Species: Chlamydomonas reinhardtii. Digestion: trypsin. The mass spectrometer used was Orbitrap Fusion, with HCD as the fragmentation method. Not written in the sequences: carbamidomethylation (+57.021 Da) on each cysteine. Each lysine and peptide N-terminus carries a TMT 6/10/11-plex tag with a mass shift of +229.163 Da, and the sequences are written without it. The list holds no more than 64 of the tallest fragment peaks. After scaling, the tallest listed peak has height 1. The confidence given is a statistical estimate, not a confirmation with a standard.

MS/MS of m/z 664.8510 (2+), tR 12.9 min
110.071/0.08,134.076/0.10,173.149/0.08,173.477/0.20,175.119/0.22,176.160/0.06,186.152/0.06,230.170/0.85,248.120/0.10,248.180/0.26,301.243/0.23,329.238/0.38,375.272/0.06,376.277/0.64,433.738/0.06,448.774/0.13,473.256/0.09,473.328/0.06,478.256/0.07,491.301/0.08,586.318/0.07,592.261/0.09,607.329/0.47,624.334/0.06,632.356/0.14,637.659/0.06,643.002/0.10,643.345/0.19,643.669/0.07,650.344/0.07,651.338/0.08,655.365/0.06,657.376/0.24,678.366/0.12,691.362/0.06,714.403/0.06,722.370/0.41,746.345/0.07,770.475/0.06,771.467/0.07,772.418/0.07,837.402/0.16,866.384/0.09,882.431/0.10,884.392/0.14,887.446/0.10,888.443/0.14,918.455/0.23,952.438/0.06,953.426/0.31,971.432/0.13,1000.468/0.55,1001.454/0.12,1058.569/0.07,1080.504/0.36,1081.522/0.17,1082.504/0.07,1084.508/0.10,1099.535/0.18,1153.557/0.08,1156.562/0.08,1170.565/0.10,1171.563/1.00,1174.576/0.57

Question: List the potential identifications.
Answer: VYDACDK (confidence 99%)

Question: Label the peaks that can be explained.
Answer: tag ion 230.170; a(1) 301.243; b(1) 329.238; y(1) 376.277; y(2) 491.301; b(3) 607.329; y(3) 651.338; b(4) 678.366; y(4) 722.370; y(5) 837.402; b(6) 953.426; y(6) 1000.468

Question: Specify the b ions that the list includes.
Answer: b1, b3, b4 and b6.

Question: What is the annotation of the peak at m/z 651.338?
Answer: m/z 651.338 is identified as y(3), representing the last 3 residues (CDK), charge 1+.